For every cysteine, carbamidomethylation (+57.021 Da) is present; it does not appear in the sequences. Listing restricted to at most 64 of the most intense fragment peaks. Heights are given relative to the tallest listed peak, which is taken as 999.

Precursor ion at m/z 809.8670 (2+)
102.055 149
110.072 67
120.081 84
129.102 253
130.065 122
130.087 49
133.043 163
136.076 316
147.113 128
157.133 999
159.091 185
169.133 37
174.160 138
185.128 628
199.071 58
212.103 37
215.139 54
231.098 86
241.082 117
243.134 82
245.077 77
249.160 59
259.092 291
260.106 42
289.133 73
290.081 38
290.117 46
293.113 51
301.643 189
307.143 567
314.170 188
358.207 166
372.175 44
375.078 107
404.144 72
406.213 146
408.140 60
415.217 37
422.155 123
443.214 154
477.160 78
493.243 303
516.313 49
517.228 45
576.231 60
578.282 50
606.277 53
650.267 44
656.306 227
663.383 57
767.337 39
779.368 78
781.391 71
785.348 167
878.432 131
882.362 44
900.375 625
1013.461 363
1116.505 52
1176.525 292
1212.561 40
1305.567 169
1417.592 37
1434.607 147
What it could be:
#1 AIEEYIDEYSVCK, 99%
Share of listed intensity explained: 79%; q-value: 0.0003; Neutral mass: 1617.719 Da; Order taken from the database: A1-I2
Annotation:
147.113 y1
307.143 y2
406.213 y3
493.243 y4
656.306 y5
785.348 y6
900.375 y7
1013.461 y8
1176.525 y9
1305.567 y10
1434.607 y11
185.128 b2
314.170 b3
443.214 b4
606.277 b5
129.102 y1-H2O
130.087 y1-NH3
289.133 y2-H2O
290.117 y2-NH3
767.337 y6-H2O
882.362 y7-H2O
1417.592 y11-NH3
157.133 a2
415.217 a4
578.282 a5
215.139 int IE-CO
231.098 int EE-CO
241.082 int EE-H2O
243.134 int IE
245.077 int DE
259.092 int EE
260.106 int VC
293.113 int EY
372.175 int IEE
404.144 int EEY-H2O
408.140 int DEY
422.155 int EEY
102.055 immonium E
133.043 immonium C(cam)
136.076 immonium Y

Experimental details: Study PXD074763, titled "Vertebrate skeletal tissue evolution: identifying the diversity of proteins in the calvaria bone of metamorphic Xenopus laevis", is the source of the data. Organism of origin: Xenopus laevis. Recorded for this sample: material: calvaria bone (frontoparietal); time: stage NF60 (metamorphic tadpole). Proteolysis: trypsin. Setup: Q Exactive HF-X, HCD.